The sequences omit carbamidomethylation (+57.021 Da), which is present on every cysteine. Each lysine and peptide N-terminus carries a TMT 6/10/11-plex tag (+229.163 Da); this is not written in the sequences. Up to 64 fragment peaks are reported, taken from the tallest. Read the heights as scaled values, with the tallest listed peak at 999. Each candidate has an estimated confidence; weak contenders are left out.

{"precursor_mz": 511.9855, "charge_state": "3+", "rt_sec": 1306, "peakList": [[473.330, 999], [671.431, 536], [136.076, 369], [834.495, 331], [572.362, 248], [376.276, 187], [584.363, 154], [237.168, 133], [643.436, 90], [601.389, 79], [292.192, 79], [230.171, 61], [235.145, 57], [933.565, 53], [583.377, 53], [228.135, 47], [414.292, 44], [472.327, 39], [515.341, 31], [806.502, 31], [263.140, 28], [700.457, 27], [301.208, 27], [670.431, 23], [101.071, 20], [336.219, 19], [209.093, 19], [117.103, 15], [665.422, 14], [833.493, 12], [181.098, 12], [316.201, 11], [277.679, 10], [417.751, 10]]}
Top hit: AITGVYVQPK
Match probability: 99%
Other possibilities: none
Mods: only the fixed ones; Chemical formula: C66[13C]8H122N14[15N]2O18; Calculated mass: 1532.9332 Da; Matched intensity: 93%; Bond coverage: 9 of 9; Measured neutral mass: 1532.935 Da; Order taken from the database: none
Fragment annotation:
ion	m/z
y1	376.276
y2	473.330
y2^2	237.168
y3	601.389
y4	700.457
b1	301.208
b2	414.292
b3	515.341
b4	572.362
b5	671.431
b6	834.495
b7	933.565
y3-H2O	583.377
y3-NH3	584.363
a5	643.436
a6	806.502
int VQ	228.135
int VY-CO	235.145
int VY	263.140
Imm-Q	101.071
Imm-Y	136.076
cleaved tag	230.171

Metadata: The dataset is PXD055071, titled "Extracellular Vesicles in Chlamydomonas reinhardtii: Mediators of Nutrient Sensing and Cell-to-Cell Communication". The sample material stems from Chlamydomonas reinhardtii. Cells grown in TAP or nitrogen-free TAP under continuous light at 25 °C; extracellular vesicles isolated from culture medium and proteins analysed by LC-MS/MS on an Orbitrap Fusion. Experimental condition: material: extracellular vesicles from culture medium. Proteins were digested with trypsin. Instrument = Orbitrap Fusion; fragmentation = HCD.